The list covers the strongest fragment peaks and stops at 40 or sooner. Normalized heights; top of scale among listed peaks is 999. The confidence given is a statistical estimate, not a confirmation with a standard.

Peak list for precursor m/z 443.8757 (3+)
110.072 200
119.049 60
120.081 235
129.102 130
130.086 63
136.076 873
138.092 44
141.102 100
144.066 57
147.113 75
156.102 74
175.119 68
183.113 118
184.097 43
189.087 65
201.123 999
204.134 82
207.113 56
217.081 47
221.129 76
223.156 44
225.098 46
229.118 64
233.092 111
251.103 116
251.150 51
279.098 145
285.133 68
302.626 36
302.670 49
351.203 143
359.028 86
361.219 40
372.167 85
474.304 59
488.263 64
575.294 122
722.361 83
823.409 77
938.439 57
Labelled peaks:
147.113: y1
204.134: y2
351.203: y3
488.263: y4
575.294: y5
722.361: y6
823.409: y7
938.439: y8
229.118: b2
129.102: y1-H2O
130.086: y1-NH3
201.123: a2
189.087: internal-DT-CO
217.081: internal-DT
225.098: internal-SH
251.103: internal-YD-CO
279.098: internal-YD
285.133: internal-HF
372.167: internal-FSH
110.072: immonium H
120.081: immonium F
136.076: immonium Y
Possible peptides: {"DLYDTFSHFGK": "very high"}
Chemical formula: C62H84N14O19
Calculated mass: 1328.6037 Da
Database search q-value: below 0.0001
Observed mass: 1328.605 Da

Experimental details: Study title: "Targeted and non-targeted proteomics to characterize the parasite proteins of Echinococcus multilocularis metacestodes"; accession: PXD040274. Species sampled: Echinococcus multilocularis. Recorded for this sample: material: metacestode vesicle tissue; method: nanoLC C18, Q Exactive, data-dependent label-free. For digestion, trypsin was used. Fragmentation used: HCD.